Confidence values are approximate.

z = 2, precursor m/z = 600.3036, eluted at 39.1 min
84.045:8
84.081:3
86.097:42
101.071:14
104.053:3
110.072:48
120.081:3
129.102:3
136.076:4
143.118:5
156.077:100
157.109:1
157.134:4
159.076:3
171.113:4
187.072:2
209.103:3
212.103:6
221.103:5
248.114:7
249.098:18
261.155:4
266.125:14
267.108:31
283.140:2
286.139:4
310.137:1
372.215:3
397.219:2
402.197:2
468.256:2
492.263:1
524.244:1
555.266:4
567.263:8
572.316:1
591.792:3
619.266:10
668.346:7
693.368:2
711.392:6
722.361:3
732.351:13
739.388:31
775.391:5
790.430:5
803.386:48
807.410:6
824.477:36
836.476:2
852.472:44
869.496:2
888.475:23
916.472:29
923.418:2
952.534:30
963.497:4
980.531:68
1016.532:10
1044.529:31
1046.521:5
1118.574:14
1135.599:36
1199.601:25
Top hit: RM(+15.99)WEIAIQH, 0.98
PTMs: oxidation on M2; Calculated mass: 1198.5917 Da; Error: +0.8 ppm; Matched intensity: 71%; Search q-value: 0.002; Observed mass: 1198.593 Da; Order not shown by the fragments: R1-E4
Interpreted peaks: 156.077 -> y1, 980.531 -> b8-64, 803.386 -> b6, 110.072 -> imm H, 852.472 -> b7-64, 86.097 -> imm L/I, 267.108 -> y2-17, 739.388 -> b6-64, 1044.529 -> b8, 916.472 -> b7, 1199.601 -> p, 888.475 -> a7, 266.125 -> y2-18, 101.071 -> imm Q, 732.351 -> b5, 619.266 -> b4, 1016.532 -> a8, 84.045 -> imm E-18, 775.391 -> a6, 555.266 -> b4-64, 591.792 -> p-17^2+, 104.053 -> imm M, 468.256 -> y4, 402.197 -> b6^2+, 397.219 -> y3, 310.137 -> b4^2+

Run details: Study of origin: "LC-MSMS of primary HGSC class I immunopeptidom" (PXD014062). Material from Homo sapiens was analysed. Sample conditions: material: ovarian tumor tissue; clinical group: high-grade serous ovarian carcinoma; extract: MHC class I immunoprecipitated peptides (W6/32). Digestion: none; peptides measured without protease treatment. Instrument = Q Exactive HF.